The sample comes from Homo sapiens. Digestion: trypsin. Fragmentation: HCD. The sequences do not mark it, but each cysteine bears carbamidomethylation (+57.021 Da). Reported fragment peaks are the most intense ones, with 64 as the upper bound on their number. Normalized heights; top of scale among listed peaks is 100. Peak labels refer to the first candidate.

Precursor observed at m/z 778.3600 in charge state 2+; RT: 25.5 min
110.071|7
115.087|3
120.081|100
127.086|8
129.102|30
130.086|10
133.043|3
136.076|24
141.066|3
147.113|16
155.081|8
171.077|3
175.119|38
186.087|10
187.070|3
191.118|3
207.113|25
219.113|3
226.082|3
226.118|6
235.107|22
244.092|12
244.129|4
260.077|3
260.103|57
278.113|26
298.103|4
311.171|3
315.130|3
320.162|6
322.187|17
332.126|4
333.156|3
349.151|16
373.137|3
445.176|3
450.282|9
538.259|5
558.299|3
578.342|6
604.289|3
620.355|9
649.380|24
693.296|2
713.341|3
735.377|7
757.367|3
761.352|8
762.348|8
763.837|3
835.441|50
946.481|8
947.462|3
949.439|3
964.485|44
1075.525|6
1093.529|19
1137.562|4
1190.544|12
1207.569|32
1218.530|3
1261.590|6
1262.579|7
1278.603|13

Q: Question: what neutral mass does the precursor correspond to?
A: 1554.705 Da, which is the difference m/z − 1.00728 multiplied by 2.

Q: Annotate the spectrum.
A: 175.12 y1+ +R | 322.19 y2+ +F | 450.28 y3+ +K | 578.34 y4+ +Q | 649.38 y5+ +A | 835.44 y7+ +GE | 964.49 y8+ +E | 1093.53 y9+ +E | 1207.57 y10+ +N | 604.29 y10++ | 1278.60 y11+ +A | 713.34 y12++ +F | 278.11 b2+ +[Carbamyl]-SF | 349.15 b3+ +A | 946.48 y8-H2O+ | 947.46 y8-NH3+ | 1075.53 y9-H2O+ | 538.26 y9-H2O++ | 1190.54 y10-NH3+ | 1261.59 y11-NH3+ | 260.10 b2-H2O+ | 186.09 int AN | 187.07 int EG | 191.12 int FA-CO | 219.11 int FA | 226.08 int NE-H2O | 244.09 int NE | 315.13 int ANE | 333.16 int FAN | 373.14 int NEE | 120.08 imm(F)

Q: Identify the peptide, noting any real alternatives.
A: [Carbamyl]-SFANEEGEAQKFR
Assignment confidence: 0.99

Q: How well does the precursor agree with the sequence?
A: The m/z calculates to 778.3604, so the error is -0.5 ppm.

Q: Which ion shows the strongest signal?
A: m/z 120.081, ion imm(F), the immonium ion of phenylalanine.